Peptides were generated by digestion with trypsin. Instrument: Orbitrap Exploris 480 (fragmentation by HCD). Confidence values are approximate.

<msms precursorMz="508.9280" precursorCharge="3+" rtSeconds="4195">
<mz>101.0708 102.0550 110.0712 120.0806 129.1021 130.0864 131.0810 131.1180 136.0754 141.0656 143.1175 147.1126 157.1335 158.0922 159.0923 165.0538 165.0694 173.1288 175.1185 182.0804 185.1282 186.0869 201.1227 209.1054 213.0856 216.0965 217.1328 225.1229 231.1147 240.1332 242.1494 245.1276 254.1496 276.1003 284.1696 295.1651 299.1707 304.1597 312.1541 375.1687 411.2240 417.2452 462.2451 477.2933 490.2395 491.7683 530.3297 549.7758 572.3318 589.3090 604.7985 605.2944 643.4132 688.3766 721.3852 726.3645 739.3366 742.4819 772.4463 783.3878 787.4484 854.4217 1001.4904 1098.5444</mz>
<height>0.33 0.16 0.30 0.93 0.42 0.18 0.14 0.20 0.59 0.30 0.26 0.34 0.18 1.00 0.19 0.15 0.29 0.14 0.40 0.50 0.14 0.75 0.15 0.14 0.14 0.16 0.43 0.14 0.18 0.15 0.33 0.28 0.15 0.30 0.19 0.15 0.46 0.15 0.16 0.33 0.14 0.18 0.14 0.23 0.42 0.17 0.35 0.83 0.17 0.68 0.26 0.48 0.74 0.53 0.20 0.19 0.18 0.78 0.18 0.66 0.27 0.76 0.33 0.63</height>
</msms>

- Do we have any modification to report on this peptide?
  Nope.

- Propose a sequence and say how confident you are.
  NALQPFAGGWQAHK (confidence 99%)

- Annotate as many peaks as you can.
  158.0922 a2 | 120.0806 Imm-F | 549.7758 y10++ | 854.4217 y8 | 186.0869 b2 | 783.3878 y7 | 1098.5444 y10 | 605.2944 y11-NH3++ | 299.1707 b3 | 129.1021 y1-H2O | 147.1126 y1 | 1001.4904 y9 | 101.0708 Imm-Q | 110.0712 Imm-H | 159.0923 Imm-W | 726.3645 y6 | 284.1696 y2 | 130.0864 y1-NH3
Likely also present: M(ox)QVILLER [z=2] - 175.1185 y1 | 276.1003 b2 | 304.1597 y2 | 375.1687 b3 | 417.2452 y3 | 530.3297 y4 | 643.4132 y5 | 742.4819 y6